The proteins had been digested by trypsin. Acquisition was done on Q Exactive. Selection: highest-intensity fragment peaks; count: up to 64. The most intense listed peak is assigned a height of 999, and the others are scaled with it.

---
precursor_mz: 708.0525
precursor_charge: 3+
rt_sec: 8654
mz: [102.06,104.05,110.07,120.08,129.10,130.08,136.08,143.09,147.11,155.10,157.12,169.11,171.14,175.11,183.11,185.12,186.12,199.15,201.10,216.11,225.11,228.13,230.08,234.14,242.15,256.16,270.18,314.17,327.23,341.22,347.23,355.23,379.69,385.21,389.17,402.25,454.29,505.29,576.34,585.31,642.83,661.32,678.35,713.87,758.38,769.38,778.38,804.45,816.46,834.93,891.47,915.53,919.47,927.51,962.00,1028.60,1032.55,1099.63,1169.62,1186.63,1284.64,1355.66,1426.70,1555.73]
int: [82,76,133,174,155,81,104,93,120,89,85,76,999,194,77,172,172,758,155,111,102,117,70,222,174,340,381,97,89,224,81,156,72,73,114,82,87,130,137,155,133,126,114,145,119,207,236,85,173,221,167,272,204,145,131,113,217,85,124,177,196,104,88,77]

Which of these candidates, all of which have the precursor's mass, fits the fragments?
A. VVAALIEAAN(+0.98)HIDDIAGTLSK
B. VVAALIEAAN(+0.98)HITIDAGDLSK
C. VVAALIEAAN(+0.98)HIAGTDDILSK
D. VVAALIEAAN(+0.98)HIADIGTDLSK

A, i.e. VVAALIEAAN(+0.98)HIDDIAGTLSK. b and y ions with a match: 23 for A, 20 for B, 20 for C and 20 for D.

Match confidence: confident, 99%
Ions assigned: 102.06 is E immonium | 110.07 is H immonium | 147.11 is y1 | 199.15 is b2 | 234.14 is y2 | 256.16 is int(AAL) | 270.18 is b3 | 314.17 is int(IEA) | 341.22 is b4 | 347.23 is y3 | 355.23 is int(VAAL) | 385.21 is int(IEAA) | 505.29 is y5 | 576.34 is y6 | 585.31 is y11(2+) | 642.83 is y12(2+) | 678.35 is y13(2+) | 713.87 is y14(2+) | 769.38 is y15-18(2+) | 778.38 is y15(2+) | 804.45 is y8 | 834.93 is y16(2+) | 891.47 is y17(2+) | 919.47 is y9 | 1032.55 is y10 | 1169.62 is y11 | 1186.63 is b12-17 | 1284.64 is y12 | 1355.66 is y13 | 1426.70 is y14 | 1555.73 is y15